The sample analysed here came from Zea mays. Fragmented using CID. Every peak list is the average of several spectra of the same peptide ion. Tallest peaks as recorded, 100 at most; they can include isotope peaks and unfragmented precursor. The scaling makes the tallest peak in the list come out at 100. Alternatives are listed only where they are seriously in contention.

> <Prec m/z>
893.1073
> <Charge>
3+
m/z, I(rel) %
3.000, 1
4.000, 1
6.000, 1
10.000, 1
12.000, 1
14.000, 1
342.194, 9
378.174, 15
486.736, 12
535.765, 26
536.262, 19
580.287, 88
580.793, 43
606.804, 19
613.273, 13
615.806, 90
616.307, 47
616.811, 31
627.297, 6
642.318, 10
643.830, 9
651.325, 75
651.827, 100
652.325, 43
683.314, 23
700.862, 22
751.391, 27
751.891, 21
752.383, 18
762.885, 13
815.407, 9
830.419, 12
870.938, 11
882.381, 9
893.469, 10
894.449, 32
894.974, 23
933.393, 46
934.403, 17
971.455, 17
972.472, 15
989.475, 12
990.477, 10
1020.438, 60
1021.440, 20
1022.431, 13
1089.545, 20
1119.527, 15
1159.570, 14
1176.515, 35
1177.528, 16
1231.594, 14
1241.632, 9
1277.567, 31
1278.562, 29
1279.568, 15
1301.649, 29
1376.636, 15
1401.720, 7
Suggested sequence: RGGC[Carbamidomethyl]IIGTSSVAAAVTGVSSYAYAC[Carbamidomethyl]AK
Chance of being right: 0.90
Chemical formula: C113H185N33O38S2
Theoretical neutral mass: 2676.3000 Da
Matched intensity: 85%
Order not fixed by the main ion series: R1-T8, V11-A12, S20-Y21, A22-A24, C25-K27
Annotated peaks:
378.17: y3
486.74: b10-NH3++
535.77: b11-H2O++
536.26: b11-H2O++ iso1
580.29: b12++
580.79: b12++ iso1
606.80: b13-H2O++
615.81: b13++
616.31: b13++ iso1
616.81: b13++ iso2
642.32: b14-H2O++
651.33: b14++
651.83: b14++ iso1
652.33: b14++ iso2
683.31: y6
700.86: b15++
751.39: b16++
751.89: b16++ iso1
752.38: b16++ iso2
815.41: b8
933.39: y8
934.40: y8 iso1
971.46: b10-H2O
972.47: b10-NH3
989.48: b10
990.48: b10 iso1
1020.44: y9
1021.44: y9 iso1
1022.43: y9 iso2
1119.53: y10
1159.57: b12
1176.52: y11
1177.53: y11 iso1
1277.57: y12
1278.56: y12 iso1
1279.57: y12 iso2
1301.65: b14
1376.64: y13